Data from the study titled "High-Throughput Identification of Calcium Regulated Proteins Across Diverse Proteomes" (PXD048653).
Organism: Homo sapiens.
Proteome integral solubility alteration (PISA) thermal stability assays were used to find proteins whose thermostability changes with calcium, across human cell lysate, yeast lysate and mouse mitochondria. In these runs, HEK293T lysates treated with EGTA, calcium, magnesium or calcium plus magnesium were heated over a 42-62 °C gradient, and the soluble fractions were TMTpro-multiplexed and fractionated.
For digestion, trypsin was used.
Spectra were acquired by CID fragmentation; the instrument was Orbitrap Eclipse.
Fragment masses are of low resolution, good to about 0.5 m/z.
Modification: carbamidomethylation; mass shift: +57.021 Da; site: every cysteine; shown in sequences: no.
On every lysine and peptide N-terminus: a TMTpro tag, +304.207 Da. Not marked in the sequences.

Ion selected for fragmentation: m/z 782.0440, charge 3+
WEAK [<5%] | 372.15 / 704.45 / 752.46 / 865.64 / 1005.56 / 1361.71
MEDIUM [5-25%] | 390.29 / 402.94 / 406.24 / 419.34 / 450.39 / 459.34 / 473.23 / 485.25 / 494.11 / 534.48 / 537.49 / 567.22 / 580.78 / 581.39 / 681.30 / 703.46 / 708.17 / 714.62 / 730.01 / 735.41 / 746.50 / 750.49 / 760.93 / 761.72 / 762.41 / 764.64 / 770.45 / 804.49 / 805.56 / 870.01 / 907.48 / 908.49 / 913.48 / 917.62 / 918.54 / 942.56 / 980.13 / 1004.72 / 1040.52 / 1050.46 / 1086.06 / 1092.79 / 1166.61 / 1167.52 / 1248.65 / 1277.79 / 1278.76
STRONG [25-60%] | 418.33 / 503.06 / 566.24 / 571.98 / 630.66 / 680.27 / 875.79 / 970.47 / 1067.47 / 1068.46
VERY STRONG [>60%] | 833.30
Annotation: y3 +CAR = 406.24 | y4 +C = 566.24 | y5 +N = 680.27 | y7 +QV = 907.48 | y8 +C = 1067.47 | y8(2+) = 534.48 | y9 +V = 1166.61 | b1 +I = 418.33 | b4 +PGM = 703.46 | b5 +T = 804.49 | b6 +L = 917.62 | b6(2+) = 459.34 | b7 +S = 1004.72 | b7(2+) = 503.06 | b10 +SSV = 1277.79 | b13(2+) +CQV = 833.30 | b15(2+) +NC = 970.47 | y8-17 = 1050.46 | b10-18(2+) = 630.66 | a1 or y6(2+) = 390.29 | b1 isotope = 419.34 | y4 isotope = 567.22 | y5 isotope = 681.30 | b4 isotope = 704.45 | b5 isotope = 805.56 | y7 isotope = 908.49 | b6 isotope = 918.54 | b7 isotope = 1005.56
Plausible peptides:
1) IPGMTLSSSVCQVNCCAR	0.99
Modifications: only the fixed ones | Elemental formula: C88[13C]7H163N27[15N]2O31S4 | Calculated monoisotopic mass: 2343.1128 Da | Mass error: -1.1 ppm | Explained intensity: 59% | Bonds covered: 11 of 17 | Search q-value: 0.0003 | From protein: Mitotic checkpoint serine/threonine-protein kinase BUB1 beta (BUB1B, O60566) | Protein positions: 489-506